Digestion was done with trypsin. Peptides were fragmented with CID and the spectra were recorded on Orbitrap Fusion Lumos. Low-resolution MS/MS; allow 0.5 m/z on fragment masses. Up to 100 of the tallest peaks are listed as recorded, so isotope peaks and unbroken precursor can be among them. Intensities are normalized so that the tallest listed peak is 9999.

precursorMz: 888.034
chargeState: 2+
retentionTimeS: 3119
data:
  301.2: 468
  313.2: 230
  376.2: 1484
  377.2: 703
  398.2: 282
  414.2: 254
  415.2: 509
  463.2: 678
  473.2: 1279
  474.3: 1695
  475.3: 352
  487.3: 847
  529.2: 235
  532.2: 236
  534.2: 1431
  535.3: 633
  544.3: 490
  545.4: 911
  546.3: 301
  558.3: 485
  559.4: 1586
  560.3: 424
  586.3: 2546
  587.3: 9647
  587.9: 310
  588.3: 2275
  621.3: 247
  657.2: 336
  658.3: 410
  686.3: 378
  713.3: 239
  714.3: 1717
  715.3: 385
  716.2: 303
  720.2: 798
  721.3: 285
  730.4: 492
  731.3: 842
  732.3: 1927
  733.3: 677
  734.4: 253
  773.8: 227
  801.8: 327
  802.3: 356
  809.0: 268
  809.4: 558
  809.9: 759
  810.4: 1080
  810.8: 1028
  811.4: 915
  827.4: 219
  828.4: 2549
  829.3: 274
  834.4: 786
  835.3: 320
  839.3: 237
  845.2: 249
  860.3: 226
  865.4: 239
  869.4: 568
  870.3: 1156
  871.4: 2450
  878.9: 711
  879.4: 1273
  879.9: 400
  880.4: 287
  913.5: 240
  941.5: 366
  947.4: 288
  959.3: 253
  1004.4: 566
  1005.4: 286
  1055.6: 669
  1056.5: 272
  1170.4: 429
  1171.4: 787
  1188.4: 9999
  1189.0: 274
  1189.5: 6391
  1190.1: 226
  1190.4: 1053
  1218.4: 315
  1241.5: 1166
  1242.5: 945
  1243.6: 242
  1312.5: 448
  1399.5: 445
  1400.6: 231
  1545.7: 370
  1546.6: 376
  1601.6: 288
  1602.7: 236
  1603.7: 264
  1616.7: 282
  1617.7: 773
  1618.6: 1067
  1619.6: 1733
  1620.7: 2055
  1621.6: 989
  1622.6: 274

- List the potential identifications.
  [TMT6plex]-K[TMT6plex]PSGLNGEASK[TMT6plex] 99%

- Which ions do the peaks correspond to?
  376.2 → y1
463.2 → y2
474.3 → y7++
534.2 → y3
535.3 → y3 isotope
559.4 → a1
587.3 → b1
720.2 → y5
721.3 → y5 isotope
810.4 → b4-H2O
828.4 → b4
829.3 → b4 isotope
834.4 → y6
835.3 → y6 isotope
878.9 → precursor-H2O++
913.5 → a5
941.5 → b5
947.4 → y7
1004.4 → y8
1005.4 → y8 isotope
1055.6 → b6
1056.5 → b6 isotope
1170.4 → y10-H2O
1188.4 → y10
1241.5 → b8
1242.5 → b8 isotope

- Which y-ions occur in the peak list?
  y1, y2, y3, y5, y6, y7, y8 and y10.

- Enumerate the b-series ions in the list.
  b1, b4, b5, b6 and b8.

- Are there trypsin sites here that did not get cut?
  Missed sites: 0.